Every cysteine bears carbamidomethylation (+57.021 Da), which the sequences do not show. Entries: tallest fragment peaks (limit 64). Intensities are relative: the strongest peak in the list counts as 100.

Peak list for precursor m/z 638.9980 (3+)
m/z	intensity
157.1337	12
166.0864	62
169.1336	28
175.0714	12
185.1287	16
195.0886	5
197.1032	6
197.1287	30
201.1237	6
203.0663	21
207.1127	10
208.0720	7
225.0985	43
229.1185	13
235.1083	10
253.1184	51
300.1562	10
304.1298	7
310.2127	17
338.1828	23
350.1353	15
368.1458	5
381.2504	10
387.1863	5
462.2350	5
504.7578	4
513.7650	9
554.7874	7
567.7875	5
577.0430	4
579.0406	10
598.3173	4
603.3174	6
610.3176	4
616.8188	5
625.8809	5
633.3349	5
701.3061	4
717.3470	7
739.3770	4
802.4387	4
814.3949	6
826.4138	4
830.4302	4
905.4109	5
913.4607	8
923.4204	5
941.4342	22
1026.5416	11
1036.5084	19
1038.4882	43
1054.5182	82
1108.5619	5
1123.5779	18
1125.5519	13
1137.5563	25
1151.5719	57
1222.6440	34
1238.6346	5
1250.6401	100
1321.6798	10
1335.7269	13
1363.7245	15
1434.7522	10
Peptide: SHLGKSESDLPVIAIDSF (0.99)
Calculated monoisotopic mass: 1913.9735 Da | Precursor error: -0.7 ppm | Precursor neutral mass: 1913.972 Da | Residues the ladder does not order: S1-H2, G4-E7
Peak assignments: 157.1337 internal-IA-28; 166.0864 y1; 169.1336 internal-PV-28; 175.0714 internal-SD-28; 185.1287 internal-IA; 197.1032 a2; 197.1287 internal-PV; 201.1237 internal-DL-28; 203.0663 internal-SD; 225.0985 b2; 229.1185 internal-DL; 235.1083 y2-18; 253.1184 y2; 300.1562 internal-AID; 310.2127 internal-LPV; 338.1828 b3; 350.1353 y3-18; 368.1458 y3; 381.2504 internal-PVIA; 387.1863 internal-AIDS; 616.8188 b12-18^2; 739.3770 b7; 826.4138 b8; 923.4204 b9-18; 941.4342 b9; 1036.5084 b10-18; 1054.5182 b10; 1123.5779 a11; 1151.5719 b11; 1222.6440 a12; 1250.6401 b12; 1335.7269 a13; 1363.7245 b13; 1434.7522 b14

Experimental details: Species of origin: Caenorhabditis elegans. The sample: strain: syp-4::ha(ie29); gfp::cosa-1(meIs8); genotype: HA-tagged SYP-4, GFP-tagged COSA-1; material: meiotic nuclei from germline; time: young adult (48 hours after L1); medium: peptone-enriched nematode growth medium with E. coli OP50; treatment: bait: anti-HA antibody (SYP-4::HA); extract: anti-HA immunoprecipitation, in-gel digestion. Protease: chymotrypsin.